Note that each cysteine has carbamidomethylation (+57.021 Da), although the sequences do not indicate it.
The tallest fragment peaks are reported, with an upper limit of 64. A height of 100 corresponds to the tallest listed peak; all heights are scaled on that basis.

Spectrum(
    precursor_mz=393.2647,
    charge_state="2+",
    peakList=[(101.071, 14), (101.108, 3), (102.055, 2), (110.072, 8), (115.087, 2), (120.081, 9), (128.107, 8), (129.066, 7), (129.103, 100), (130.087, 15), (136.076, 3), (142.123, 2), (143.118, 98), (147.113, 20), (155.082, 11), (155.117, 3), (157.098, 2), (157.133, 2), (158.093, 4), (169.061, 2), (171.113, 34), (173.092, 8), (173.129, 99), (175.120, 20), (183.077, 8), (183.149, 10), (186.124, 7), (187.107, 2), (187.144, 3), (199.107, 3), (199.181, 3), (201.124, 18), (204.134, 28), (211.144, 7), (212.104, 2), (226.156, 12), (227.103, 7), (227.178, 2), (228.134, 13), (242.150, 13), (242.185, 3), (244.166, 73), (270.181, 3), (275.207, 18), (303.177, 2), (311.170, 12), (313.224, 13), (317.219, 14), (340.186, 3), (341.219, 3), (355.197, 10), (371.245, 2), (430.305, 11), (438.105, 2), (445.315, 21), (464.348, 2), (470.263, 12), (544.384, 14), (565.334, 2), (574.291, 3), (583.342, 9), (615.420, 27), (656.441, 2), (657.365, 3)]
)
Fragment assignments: imm K = 101.108; y(1)-H2O = 129.103; y(1)-NH3 = 130.087; a(2) = 143.118; y(1) = 147.113; b(2) = 171.113; y(2)-H2O = 186.124; y(2)-NH3 = 187.107; y(2) = 204.134; b(5)-H2O^2 = 226.156; b(3) = 242.150; internal VLG = 270.181; internal LAK = 313.224; y(3) = 317.219; y(5) = 544.384; y(6) = 615.420
Match: GLAKVLGK
Est. probability: 0.50
Alternatives: GLAVKLGK (confidence 0.40)
Observed mass: 784.515 Da

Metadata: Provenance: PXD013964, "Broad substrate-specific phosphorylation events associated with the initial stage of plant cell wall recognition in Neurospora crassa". The sample was sourced from Neurospora crassa. Experimental condition: strain: FGSC 2489; genotype: wild type; medium: Vogel's salts, pre-grown on 2% sucrose; treatment: D-galacturonic acid + L-rhamnose; dose: 1 mM each; time: 2 minute. Cleaved with trypsin. Acquired on Q Exactive.